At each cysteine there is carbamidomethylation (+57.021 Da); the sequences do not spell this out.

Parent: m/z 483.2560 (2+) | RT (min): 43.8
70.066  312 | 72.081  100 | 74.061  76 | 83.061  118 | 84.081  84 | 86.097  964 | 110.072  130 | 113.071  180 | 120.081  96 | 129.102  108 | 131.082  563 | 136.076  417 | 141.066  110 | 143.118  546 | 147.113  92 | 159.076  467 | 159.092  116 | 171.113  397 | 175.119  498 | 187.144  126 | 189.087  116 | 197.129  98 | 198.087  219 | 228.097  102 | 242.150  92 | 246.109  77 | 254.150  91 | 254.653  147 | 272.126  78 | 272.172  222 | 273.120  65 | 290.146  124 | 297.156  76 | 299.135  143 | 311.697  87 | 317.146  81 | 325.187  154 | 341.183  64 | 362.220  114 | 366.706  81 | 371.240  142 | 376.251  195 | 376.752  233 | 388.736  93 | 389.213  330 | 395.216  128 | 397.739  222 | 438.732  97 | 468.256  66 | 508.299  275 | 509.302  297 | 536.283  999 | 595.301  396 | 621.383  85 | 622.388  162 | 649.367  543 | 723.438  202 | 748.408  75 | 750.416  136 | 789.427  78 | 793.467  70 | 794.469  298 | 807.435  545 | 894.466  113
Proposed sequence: ASGTLFVDR (prob. 99%)
Mods: none
Molecular formula: C42H68N12O14
Precursor error: -0.4 ppm
Bonds covered: 8 of 8
Measured neutral mass: 964.497 Da
Assigned peaks: 72.081 -> imm(V), 74.061 -> imm(T), 86.097 -> imm(L/I), 120.081 -> imm(F), 131.082 -> a2, 141.066 -> b2-H2O, 159.076 -> b2, 175.119 -> y1, 198.087 -> b3-H2O, 228.097 -> internal SGT-H2O, 246.109 -> internal SGT, 273.120 -> y2-NH3, 290.146 -> y2, 299.135 -> b4-H2O, 317.146 -> b4, 325.187 -> y5++, 366.706 -> y6-H2O++, 389.213 -> y3, 395.216 -> y7-H2O++, 438.732 -> y8-H2O++, 536.283 -> y4, 649.367 -> y5, 750.416 -> y6, 789.427 -> y7-H2O, 807.435 -> y7, 894.466 -> y8

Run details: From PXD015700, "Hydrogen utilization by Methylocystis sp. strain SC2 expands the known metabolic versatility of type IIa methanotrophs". This sample is of Methylocystis hydrogenophila origin. The study tests whether the type IIa methanotroph Methylocystis sp. strain SC2 can use hydrogen together with methane to raise biomass and protein yield. Cultures were grown at different CH4/O2 ratios with or without added H2, and their proteomes were compared by label-free proteomics. Recorded for this sample: strain: SC2; material: cells. The peptides come from proteins digested with trypsin. Spectrometer: Q Exactive.